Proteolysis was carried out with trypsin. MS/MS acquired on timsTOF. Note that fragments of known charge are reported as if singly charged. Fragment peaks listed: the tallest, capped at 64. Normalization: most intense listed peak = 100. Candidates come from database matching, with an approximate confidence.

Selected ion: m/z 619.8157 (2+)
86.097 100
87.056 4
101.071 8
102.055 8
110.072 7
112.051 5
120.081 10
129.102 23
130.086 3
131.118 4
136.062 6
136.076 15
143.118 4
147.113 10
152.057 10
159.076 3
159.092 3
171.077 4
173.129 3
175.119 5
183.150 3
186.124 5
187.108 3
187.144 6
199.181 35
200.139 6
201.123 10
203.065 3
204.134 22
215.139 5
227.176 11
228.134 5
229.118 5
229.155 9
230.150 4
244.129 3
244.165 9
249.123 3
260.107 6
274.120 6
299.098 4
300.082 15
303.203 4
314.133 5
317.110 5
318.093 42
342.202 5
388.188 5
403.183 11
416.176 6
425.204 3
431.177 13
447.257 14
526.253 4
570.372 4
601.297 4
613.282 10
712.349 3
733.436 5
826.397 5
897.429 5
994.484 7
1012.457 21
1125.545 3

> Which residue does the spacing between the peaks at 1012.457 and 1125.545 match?
With a residue mass of 113.084, leucine or isoleucine (L/I) matches the gap of 113.088.

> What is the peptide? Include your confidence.
LLDANVSTYDK
Est. probability: 99%

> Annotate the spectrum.
imm L/I at 86.097 | imm N at 87.056 | y1-H2O at 129.102 | y1-NH3 at 130.086 | imm Y at 136.076 | y1 at 147.113 | a2 at 199.181 | b2 at 227.176 | y2-H2O at 244.129 | b3 at 342.202 | y3 at 425.204 | y4 at 526.253 | y5 at 613.282 | y6 at 712.349 | y7 at 826.397 | y8 at 897.429 | y9 at 1012.457 | y10 at 1125.545

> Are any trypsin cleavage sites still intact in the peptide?
No, none.